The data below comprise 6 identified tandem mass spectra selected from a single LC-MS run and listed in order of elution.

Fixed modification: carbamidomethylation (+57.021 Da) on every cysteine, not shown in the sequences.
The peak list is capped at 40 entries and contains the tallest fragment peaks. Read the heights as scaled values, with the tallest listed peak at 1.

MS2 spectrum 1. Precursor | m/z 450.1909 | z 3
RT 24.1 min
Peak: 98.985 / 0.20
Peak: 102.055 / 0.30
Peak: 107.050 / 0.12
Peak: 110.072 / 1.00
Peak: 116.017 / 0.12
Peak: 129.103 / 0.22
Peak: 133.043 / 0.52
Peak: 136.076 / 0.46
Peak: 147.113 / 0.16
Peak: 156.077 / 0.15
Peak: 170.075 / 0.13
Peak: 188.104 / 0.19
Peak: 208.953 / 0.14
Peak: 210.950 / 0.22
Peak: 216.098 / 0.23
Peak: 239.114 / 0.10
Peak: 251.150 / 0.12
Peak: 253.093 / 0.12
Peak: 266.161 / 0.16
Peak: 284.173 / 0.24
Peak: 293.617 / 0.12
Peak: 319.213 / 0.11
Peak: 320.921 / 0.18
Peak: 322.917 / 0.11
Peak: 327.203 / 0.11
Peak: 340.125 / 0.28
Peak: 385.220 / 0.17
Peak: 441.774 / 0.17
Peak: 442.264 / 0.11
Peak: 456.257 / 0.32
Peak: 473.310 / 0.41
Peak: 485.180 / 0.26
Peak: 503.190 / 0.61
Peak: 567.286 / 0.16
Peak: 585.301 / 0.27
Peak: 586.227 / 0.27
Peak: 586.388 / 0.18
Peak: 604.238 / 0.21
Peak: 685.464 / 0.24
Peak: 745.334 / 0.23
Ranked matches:
#1 HN[+0.9840]SYTCEATHK (confidence 0.98)
Modifications: deamidation on N2
Bonds covered: 9 of 10
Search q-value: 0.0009
Marked peaks:
Peak: 98.985 / 0.20 n/a
Peak: 102.055 / 0.30 imm(E)
Peak: 107.050 / 0.12 n/a
Peak: 110.072 / 1.00 imm(H)
Peak: 116.017 / 0.12 n/a
Peak: 129.103 / 0.22 y1-H2O
Peak: 133.043 / 0.52 imm(C(cam))
Peak: 136.076 / 0.46 imm(Y)
Peak: 147.113 / 0.16 y1
Peak: 156.077 / 0.15 n/a
Peak: 170.075 / 0.13 n/a
Peak: 188.104 / 0.19 n/a
Peak: 208.953 / 0.14 n/a
Peak: 210.950 / 0.22 n/a
Peak: 216.098 / 0.23 n/a
Peak: 239.114 / 0.10 internal-TH
Peak: 251.150 / 0.12 n/a
Peak: 253.093 / 0.12 b2
Peak: 266.161 / 0.16 y2-H2O
Peak: 284.173 / 0.24 y2
Peak: 293.617 / 0.12 b5-H2O++
Peak: 319.213 / 0.11 n/a
Peak: 320.921 / 0.18 n/a
Peak: 322.917 / 0.11 n/a
Peak: 327.203 / 0.11 n/a
Peak: 340.125 / 0.28 b3
Peak: 385.220 / 0.17 y3
Peak: 441.774 / 0.17 n/a
Peak: 442.264 / 0.11 n/a
Peak: 456.257 / 0.32 y4
Peak: 473.310 / 0.41 n/a
Peak: 485.180 / 0.26 b4-H2O
Peak: 503.190 / 0.61 b4
Peak: 567.286 / 0.16 y5-H2O
Peak: 585.301 / 0.27 y5
Peak: 586.227 / 0.27 b5-H2O
Peak: 586.388 / 0.18 n/a
Peak: 604.238 / 0.21 b5
Peak: 685.464 / 0.24 n/a
Peak: 745.334 / 0.23 y6

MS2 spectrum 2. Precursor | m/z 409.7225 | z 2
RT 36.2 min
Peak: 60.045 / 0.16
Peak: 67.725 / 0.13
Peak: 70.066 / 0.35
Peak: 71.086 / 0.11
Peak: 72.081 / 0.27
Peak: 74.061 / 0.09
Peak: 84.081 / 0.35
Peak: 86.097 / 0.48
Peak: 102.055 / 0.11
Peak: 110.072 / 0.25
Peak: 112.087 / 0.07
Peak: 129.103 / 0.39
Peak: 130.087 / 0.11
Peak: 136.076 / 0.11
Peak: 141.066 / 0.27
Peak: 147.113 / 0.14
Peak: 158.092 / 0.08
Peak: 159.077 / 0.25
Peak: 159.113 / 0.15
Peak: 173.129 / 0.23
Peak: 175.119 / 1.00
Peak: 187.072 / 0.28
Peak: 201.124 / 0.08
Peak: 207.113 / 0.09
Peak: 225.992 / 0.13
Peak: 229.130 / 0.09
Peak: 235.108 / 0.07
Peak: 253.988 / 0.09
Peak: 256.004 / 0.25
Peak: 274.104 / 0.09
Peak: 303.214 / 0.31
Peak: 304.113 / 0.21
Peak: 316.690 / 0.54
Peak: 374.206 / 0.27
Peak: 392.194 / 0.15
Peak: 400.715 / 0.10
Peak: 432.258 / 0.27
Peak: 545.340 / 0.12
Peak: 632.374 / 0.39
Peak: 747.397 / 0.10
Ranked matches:
#1 ADSLEKR (confidence 0.99)
Modifications: none
Bonds covered: 6 of 6
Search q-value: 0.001
Marked peaks:
Peak: 60.045 / 0.16 imm(S)
Peak: 67.725 / 0.13 n/a
Peak: 70.066 / 0.35 n/a
Peak: 71.086 / 0.11 n/a
Peak: 72.081 / 0.27 n/a
Peak: 74.061 / 0.09 n/a
Peak: 84.081 / 0.35 imm(K-NH3)
Peak: 86.097 / 0.48 imm(L/I)
Peak: 102.055 / 0.11 imm(E)
Peak: 110.072 / 0.25 n/a
Peak: 112.087 / 0.07 imm(R-NH3)
Peak: 129.103 / 0.39 n/a
Peak: 130.087 / 0.11 n/a
Peak: 136.076 / 0.11 n/a
Peak: 141.066 / 0.27 n/a
Peak: 147.113 / 0.14 n/a
Peak: 158.092 / 0.08 y1-NH3
Peak: 159.077 / 0.25 a2
Peak: 159.113 / 0.15 n/a
Peak: 173.129 / 0.23 internal-SL-CO
Peak: 175.119 / 1.00 y1
Peak: 187.072 / 0.28 b2
Peak: 201.124 / 0.08 internal-SL
Peak: 207.113 / 0.09 n/a
Peak: 225.992 / 0.13 n/a
Peak: 229.130 / 0.09 n/a
Peak: 235.108 / 0.07 n/a
Peak: 253.988 / 0.09 n/a
Peak: 256.004 / 0.25 n/a
Peak: 274.104 / 0.09 b3
Peak: 303.214 / 0.31 y2
Peak: 304.113 / 0.21 n/a
Peak: 316.690 / 0.54 y5++
Peak: 374.206 / 0.27 y6++
Peak: 392.194 / 0.15 n/a
Peak: 400.715 / 0.10 p-H2O++
Peak: 432.258 / 0.27 y3
Peak: 545.340 / 0.12 y4
Peak: 632.374 / 0.39 y5
Peak: 747.397 / 0.10 y6

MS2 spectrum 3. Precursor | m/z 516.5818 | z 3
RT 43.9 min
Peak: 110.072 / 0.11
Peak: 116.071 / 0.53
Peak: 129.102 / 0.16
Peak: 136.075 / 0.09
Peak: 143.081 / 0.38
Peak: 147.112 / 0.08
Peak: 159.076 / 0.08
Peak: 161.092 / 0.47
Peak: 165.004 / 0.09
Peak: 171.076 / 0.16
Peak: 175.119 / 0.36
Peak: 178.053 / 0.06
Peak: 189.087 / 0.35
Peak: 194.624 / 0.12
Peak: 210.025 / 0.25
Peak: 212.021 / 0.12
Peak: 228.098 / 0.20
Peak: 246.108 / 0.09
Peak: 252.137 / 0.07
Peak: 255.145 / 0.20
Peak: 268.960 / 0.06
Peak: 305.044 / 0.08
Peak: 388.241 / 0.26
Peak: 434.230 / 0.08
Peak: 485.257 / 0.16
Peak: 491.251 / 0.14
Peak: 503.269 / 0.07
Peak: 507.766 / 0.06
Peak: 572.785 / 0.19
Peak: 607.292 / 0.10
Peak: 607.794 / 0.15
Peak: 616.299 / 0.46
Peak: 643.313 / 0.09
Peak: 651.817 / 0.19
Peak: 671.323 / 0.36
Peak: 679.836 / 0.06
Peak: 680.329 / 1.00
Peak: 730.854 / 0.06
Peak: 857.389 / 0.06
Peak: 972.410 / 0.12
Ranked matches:
#1 STGASYNAHGVN[+0.9840]GRR (confidence 0.99)
Modifications: deamidation on N12
Bonds covered: 10 of 14
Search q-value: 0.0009
Marked peaks:
Peak: 110.072 / 0.11 imm(H)
Peak: 116.071 / 0.53 n/a
Peak: 129.102 / 0.16 n/a
Peak: 136.075 / 0.09 imm(Y)
Peak: 143.081 / 0.38 n/a
Peak: 147.112 / 0.08 n/a
Peak: 159.076 / 0.08 internal-TG
Peak: 161.092 / 0.47 a2
Peak: 165.004 / 0.09 n/a
Peak: 171.076 / 0.16 b2-H2O
Peak: 175.119 / 0.36 y1
Peak: 178.053 / 0.06 n/a
Peak: 189.087 / 0.35 b2
Peak: 194.624 / 0.12 y3++
Peak: 210.025 / 0.25 n/a
Peak: 212.021 / 0.12 n/a
Peak: 228.098 / 0.20 b3-H2O
Peak: 246.108 / 0.09 b3
Peak: 252.137 / 0.07 y4++
Peak: 255.145 / 0.20 n/a
Peak: 268.960 / 0.06 n/a
Peak: 305.044 / 0.08 n/a
Peak: 388.241 / 0.26 y3
Peak: 434.230 / 0.08 y8++
Peak: 485.257 / 0.16 y4-H2O
Peak: 491.251 / 0.14 y9++
Peak: 503.269 / 0.07 y4
Peak: 507.766 / 0.06 n/a
Peak: 572.785 / 0.19 y10++
Peak: 607.292 / 0.10 y11-H2O++
Peak: 607.794 / 0.15 y11-H2O++ isotope
Peak: 616.299 / 0.46 y11++
Peak: 643.313 / 0.09 n/a
Peak: 651.817 / 0.19 y12++
Peak: 671.323 / 0.36 y13-H2O++
Peak: 679.836 / 0.06 n/a
Peak: 680.329 / 1.00 y13++
Peak: 730.854 / 0.06 y14++
Peak: 857.389 / 0.06 n/a
Peak: 972.410 / 0.12 n/a

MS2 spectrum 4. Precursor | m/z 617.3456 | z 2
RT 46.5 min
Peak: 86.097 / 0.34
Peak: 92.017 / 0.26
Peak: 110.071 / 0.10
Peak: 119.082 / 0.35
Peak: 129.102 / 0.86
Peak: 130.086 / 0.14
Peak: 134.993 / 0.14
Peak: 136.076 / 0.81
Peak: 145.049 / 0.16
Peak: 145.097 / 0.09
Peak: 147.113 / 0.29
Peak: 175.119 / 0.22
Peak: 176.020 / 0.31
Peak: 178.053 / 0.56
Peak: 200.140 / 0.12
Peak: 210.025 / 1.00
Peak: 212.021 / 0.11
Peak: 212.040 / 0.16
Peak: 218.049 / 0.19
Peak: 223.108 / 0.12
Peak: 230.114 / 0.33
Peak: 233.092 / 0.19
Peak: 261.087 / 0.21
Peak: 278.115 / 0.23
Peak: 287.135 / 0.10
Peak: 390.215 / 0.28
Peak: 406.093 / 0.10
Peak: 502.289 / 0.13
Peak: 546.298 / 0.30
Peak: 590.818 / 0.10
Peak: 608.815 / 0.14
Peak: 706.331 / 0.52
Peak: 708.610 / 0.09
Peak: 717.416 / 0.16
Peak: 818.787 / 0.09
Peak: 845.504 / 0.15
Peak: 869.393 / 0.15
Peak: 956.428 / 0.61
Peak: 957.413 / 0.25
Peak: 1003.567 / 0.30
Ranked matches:
#1 TQGTKIASEGLK at M+1 (confidence 0.85)
Modifications: none
Bonds covered: 5 of 11
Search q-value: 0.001
Marked peaks:
Peak: 86.097 / 0.34 imm(L/I)
Peak: 92.017 / 0.26 n/a
Peak: 110.071 / 0.10 n/a
Peak: 119.082 / 0.35 n/a
Peak: 129.102 / 0.86 y1-H2O
Peak: 130.086 / 0.14 y1-NH3
Peak: 134.993 / 0.14 n/a
Peak: 136.076 / 0.81 n/a
Peak: 145.049 / 0.16 n/a
Peak: 145.097 / 0.09 n/a
Peak: 147.113 / 0.29 y1
Peak: 175.119 / 0.22 n/a
Peak: 176.020 / 0.31 n/a
Peak: 178.053 / 0.56 n/a
Peak: 200.140 / 0.12 n/a
Peak: 210.025 / 1.00 n/a
Peak: 212.021 / 0.11 n/a
Peak: 212.040 / 0.16 n/a
Peak: 218.049 / 0.19 n/a
Peak: 223.108 / 0.12 n/a
Peak: 230.114 / 0.33 b2
Peak: 233.092 / 0.19 n/a
Peak: 261.087 / 0.21 n/a
Peak: 278.115 / 0.23 n/a
Peak: 287.135 / 0.10 b3
Peak: 390.215 / 0.28 n/a
Peak: 406.093 / 0.10 n/a
Peak: 502.289 / 0.13 y10++
Peak: 546.298 / 0.30 n/a
Peak: 590.818 / 0.10 n/a
Peak: 608.815 / 0.14 n/a
Peak: 706.331 / 0.52 n/a
Peak: 708.610 / 0.09 n/a
Peak: 717.416 / 0.16 y7
Peak: 818.787 / 0.09 n/a
Peak: 845.504 / 0.15 y8
Peak: 869.393 / 0.15 n/a
Peak: 956.428 / 0.61 n/a
Peak: 957.413 / 0.25 n/a
Peak: 1003.567 / 0.30 n/a

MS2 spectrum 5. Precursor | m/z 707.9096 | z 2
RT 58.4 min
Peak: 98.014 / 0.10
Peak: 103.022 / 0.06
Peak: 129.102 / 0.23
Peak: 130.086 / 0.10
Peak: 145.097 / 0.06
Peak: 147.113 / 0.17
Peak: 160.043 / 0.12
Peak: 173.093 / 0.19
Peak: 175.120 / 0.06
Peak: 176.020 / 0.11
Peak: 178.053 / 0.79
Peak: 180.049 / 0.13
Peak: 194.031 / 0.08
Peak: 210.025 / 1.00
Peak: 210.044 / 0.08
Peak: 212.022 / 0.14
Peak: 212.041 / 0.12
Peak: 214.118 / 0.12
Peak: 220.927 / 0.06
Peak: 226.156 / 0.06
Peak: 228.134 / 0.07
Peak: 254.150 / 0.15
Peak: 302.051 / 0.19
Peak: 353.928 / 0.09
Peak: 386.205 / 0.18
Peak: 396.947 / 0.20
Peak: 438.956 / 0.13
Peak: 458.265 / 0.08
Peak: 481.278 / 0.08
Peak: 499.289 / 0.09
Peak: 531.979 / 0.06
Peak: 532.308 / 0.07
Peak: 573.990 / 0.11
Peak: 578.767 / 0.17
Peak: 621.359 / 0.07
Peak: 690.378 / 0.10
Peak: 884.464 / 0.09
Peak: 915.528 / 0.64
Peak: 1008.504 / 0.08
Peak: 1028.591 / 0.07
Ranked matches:
#1 ATVNLPKGTGQTVK at M+1 (confidence 0.90)
Modifications: none
Bonds covered: 6 of 13
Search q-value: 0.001
Marked peaks:
Peak: 98.014 / 0.10 n/a
Peak: 103.022 / 0.06 n/a
Peak: 129.102 / 0.23 y1-H2O
Peak: 130.086 / 0.10 y1-NH3
Peak: 145.097 / 0.06 a2
Peak: 147.113 / 0.17 y1
Peak: 160.043 / 0.12 n/a
Peak: 173.093 / 0.19 b2
Peak: 175.120 / 0.06 n/a
Peak: 176.020 / 0.11 n/a
Peak: 178.053 / 0.79 n/a
Peak: 180.049 / 0.13 n/a
Peak: 194.031 / 0.08 n/a
Peak: 210.025 / 1.00 n/a
Peak: 210.044 / 0.08 n/a
Peak: 212.022 / 0.14 n/a
Peak: 212.041 / 0.12 n/a
Peak: 214.118 / 0.12 n/a
Peak: 220.927 / 0.06 n/a
Peak: 226.156 / 0.06 n/a
Peak: 228.134 / 0.07 n/a
Peak: 254.150 / 0.15 b3-H2O
Peak: 302.051 / 0.19 n/a
Peak: 353.928 / 0.09 n/a
Peak: 386.205 / 0.18 b4
Peak: 396.947 / 0.20 n/a
Peak: 438.956 / 0.13 n/a
Peak: 458.265 / 0.08 y9++
Peak: 481.278 / 0.08 b5-H2O
Peak: 499.289 / 0.09 b5
Peak: 531.979 / 0.06 n/a
Peak: 532.308 / 0.07 y5
Peak: 573.990 / 0.11 n/a
Peak: 578.767 / 0.17 n/a
Peak: 621.359 / 0.07 y12++
Peak: 690.378 / 0.10 y7
Peak: 884.464 / 0.09 n/a
Peak: 915.528 / 0.64 y9
Peak: 1008.504 / 0.08 n/a
Peak: 1028.591 / 0.07 y10

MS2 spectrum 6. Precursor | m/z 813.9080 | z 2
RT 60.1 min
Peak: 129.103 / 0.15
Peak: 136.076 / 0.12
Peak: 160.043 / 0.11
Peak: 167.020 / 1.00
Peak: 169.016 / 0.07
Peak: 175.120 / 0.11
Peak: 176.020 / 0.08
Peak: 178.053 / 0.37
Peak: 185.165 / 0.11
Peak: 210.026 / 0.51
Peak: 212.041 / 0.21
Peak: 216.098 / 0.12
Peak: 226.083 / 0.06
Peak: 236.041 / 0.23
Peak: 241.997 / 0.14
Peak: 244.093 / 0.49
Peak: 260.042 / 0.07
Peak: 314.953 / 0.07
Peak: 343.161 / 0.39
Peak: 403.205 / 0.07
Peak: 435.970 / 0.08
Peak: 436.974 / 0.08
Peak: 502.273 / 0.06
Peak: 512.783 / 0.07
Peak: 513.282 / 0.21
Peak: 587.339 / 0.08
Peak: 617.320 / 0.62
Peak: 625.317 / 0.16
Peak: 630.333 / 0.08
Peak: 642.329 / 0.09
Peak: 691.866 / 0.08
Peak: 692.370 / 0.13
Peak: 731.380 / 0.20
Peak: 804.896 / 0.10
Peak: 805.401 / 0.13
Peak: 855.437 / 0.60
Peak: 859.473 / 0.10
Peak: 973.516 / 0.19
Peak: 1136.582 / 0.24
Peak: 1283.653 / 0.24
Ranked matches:
#1 NEVFYNKTQVNNR at M+1 (confidence 0.99)
Modifications: none
Bonds covered: 10 of 12
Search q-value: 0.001
Marked peaks:
Peak: 129.103 / 0.15 n/a
Peak: 136.076 / 0.12 imm(Y)
Peak: 160.043 / 0.11 n/a
Peak: 167.020 / 1.00 n/a
Peak: 169.016 / 0.07 n/a
Peak: 175.120 / 0.11 y1
Peak: 176.020 / 0.08 n/a
Peak: 178.053 / 0.37 n/a
Peak: 185.165 / 0.11 n/a
Peak: 210.026 / 0.51 n/a
Peak: 212.041 / 0.21 n/a
Peak: 216.098 / 0.12 a2
Peak: 226.083 / 0.06 b2-H2O
Peak: 236.041 / 0.23 n/a
Peak: 241.997 / 0.14 n/a
Peak: 244.093 / 0.49 b2
Peak: 260.042 / 0.07 n/a
Peak: 314.953 / 0.07 n/a
Peak: 343.161 / 0.39 b3
Peak: 403.205 / 0.07 y3
Peak: 435.970 / 0.08 n/a
Peak: 436.974 / 0.08 n/a
Peak: 502.273 / 0.06 y4
Peak: 512.783 / 0.07 n/a
Peak: 513.282 / 0.21 n/a
Peak: 587.339 / 0.08 n/a
Peak: 617.320 / 0.62 n/a
Peak: 625.317 / 0.16 n/a
Peak: 630.333 / 0.08 y5
Peak: 642.329 / 0.09 y10++
Peak: 691.866 / 0.08 y11++
Peak: 692.370 / 0.13 y11++ isotope
Peak: 731.380 / 0.20 y6
Peak: 804.896 / 0.10 p-NH3++
Peak: 805.401 / 0.13 p-NH3++ isotope
Peak: 855.437 / 0.60 n/a
Peak: 859.473 / 0.10 y7
Peak: 973.516 / 0.19 y8
Peak: 1136.582 / 0.24 y9
Peak: 1283.653 / 0.24 y10

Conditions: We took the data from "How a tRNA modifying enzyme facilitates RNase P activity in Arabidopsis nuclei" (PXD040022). Sampled organism(s): Nicotiana benthamiana. Sample conditions: material: leaves; extract: immunoprecipitation. Proteins were proteolysed with trypsin. Data were collected on Q Exactive.